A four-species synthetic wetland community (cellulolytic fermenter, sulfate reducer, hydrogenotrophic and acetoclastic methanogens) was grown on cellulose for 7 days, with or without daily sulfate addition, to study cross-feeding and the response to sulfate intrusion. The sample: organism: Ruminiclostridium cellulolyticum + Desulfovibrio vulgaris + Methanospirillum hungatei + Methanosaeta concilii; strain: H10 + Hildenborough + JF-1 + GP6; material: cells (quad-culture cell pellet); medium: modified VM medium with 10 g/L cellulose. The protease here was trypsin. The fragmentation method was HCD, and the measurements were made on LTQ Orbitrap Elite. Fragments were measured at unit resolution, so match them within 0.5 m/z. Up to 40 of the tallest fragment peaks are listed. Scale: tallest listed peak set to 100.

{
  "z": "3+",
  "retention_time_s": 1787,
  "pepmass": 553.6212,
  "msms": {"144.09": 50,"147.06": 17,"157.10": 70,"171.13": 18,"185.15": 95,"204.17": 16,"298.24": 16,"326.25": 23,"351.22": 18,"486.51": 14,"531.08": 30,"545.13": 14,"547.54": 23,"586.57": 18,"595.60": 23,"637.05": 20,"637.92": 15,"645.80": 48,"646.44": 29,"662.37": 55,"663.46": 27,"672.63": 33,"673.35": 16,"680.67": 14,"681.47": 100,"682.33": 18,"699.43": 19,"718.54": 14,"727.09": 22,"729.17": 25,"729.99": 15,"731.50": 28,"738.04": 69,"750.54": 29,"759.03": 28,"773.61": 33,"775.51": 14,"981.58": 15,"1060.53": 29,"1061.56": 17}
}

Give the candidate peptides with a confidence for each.
IAIATEGNNISSHFGK
Conf.: firm, 99%
Alternative assignments: none found

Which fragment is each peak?
y13^2 (681.47); b2 (185.15); a2 (157.10); y14^2 (738.04); y6 (662.37); y12^2 (645.80); y15^2 (773.61); y10^2 (531.08); y10 (1060.53); y6 13C (663.46); y11^2 (595.60); y12-18^2 (637.05); y3 (351.22); b12^2 or y11-18^2 (586.57); y10 13C (1061.56); y1 (147.06); b3 (298.24); y2 (204.17); y7 (775.51)